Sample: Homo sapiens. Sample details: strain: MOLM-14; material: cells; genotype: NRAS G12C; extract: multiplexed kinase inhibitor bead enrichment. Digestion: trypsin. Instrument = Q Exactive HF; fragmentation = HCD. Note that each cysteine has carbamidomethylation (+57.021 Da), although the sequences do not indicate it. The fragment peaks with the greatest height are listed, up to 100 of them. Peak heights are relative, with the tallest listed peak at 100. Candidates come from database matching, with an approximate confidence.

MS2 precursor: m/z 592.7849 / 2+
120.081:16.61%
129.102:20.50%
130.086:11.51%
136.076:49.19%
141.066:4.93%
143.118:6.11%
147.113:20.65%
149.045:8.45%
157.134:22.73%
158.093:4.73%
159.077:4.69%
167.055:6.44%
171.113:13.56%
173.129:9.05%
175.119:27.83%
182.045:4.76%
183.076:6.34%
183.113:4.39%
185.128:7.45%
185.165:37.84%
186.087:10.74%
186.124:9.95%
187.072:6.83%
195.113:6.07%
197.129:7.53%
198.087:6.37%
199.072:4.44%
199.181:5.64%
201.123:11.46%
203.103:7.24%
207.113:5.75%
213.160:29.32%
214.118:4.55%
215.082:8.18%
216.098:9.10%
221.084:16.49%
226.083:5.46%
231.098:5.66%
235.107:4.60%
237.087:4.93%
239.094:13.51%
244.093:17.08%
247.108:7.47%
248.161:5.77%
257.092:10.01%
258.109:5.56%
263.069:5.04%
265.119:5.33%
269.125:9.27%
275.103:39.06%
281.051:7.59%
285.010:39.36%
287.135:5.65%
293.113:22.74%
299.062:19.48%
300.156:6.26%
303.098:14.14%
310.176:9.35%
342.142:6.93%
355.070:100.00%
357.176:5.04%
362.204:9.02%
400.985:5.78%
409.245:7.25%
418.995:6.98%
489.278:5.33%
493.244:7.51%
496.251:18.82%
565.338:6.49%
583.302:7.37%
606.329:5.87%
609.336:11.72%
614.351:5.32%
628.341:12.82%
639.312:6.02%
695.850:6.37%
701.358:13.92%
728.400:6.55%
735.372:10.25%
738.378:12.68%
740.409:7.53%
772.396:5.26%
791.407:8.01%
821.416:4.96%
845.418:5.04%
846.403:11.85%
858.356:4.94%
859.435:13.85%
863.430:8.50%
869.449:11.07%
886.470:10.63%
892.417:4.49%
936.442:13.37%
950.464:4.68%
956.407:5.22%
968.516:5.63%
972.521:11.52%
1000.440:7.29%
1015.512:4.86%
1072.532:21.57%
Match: ALDM[Oxidation]EISAYR (85%)
Modified residues: oxidation on M4 | Elemental formula: C50H81N13O18S | Monoisotopic mass: 1183.5543 Da | Share of listed intensity explained: 16% | Cleavages seen: 6 of 9 | Species: Homo sapiens
Peak identities:
| m/z | ion |
|---|---|
| 136.076 | immonium Y |
| 175.119 | y1 |
| 157.134 | a2 |
| 496.251 | y4 |
| 936.442 | y8-CH4SO |
| 738.378 | y6 |
| 609.336 | y5 |
| 185.128 | b2 |
| 1000.440 | y8 |
| 300.156 | b3 |
| 821.416 | y7-CH4SO |
| 158.093 | y1-NH3 |